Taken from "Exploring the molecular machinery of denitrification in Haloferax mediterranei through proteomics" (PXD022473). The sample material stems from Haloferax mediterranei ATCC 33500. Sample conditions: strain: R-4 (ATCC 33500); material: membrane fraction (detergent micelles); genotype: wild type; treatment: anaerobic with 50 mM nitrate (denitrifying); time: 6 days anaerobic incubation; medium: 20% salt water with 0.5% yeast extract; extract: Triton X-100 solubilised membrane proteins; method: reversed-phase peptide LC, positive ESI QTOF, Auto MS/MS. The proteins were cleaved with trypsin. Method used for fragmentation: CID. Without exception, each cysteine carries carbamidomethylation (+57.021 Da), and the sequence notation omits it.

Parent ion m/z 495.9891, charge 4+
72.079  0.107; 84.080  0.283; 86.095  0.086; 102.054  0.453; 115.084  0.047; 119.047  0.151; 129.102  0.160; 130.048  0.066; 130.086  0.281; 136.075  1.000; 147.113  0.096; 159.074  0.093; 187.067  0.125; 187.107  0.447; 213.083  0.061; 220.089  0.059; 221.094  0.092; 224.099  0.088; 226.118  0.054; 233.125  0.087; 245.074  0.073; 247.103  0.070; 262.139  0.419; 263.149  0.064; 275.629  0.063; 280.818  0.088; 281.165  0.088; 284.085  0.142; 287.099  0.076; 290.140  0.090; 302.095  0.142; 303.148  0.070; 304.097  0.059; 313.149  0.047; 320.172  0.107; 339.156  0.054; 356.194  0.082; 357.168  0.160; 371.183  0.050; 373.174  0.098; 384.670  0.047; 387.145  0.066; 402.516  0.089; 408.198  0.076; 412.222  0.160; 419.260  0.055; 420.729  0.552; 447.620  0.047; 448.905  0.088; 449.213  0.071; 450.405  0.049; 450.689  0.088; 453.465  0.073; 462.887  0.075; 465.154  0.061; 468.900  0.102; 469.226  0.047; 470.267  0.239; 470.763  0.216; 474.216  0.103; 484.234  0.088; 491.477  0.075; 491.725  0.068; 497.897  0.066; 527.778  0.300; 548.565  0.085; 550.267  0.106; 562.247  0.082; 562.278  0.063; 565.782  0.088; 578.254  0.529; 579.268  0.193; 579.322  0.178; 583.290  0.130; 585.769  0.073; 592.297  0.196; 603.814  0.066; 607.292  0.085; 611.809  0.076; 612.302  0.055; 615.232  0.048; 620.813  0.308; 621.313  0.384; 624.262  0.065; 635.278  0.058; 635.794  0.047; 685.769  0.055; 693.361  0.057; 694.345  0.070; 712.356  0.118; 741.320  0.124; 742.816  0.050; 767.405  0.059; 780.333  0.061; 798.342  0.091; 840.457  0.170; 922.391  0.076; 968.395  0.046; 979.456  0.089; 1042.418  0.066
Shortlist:
- YREEYGEDVPLRPDDK (99%)
Mods: none
Chemical formula: C86H129N23O31
Monoisotopic mass: 1979.9225 Da
Backbone bonds with an ion: 11 of 15
Protein: Gas vesicle protein C (gvpC, Q02228)
Ions assigned: y1 at 147.113, y2 at 262.139, y4 at 474.216, y7 at 840.457, y7²⁺ at 420.729, y8²⁺ at 470.267, y9²⁺ at 527.778, y10²⁺ at 592.297, y11²⁺ at 620.813, b2 at 320.172, b3 at 449.213, b4 at 578.254, b5 at 741.320, b6 at 798.342, b8 at 1042.418, y1-H2O at 129.102, y1-NH3 at 130.086, y5-H2O at 612.302, y7-NH3²⁺ at 412.222, y10-H2O²⁺ at 583.290, y11-H2O²⁺ at 611.809, b2-NH3 at 303.148, b6-H2O at 780.333, b9-H2O²⁺ at 562.247, p-H2O⁴⁺ at 491.477, p-NH3⁴⁺ at 491.725, internal-YG at 221.094, internal-GED at 302.095, internal-PLRPD at 579.322, imm(V) at 72.079, imm(K-NH3) at 84.080, imm(L/I) at 86.095, imm(E) at 102.054, imm(Y) at 136.075, y11²⁺+i at 621.313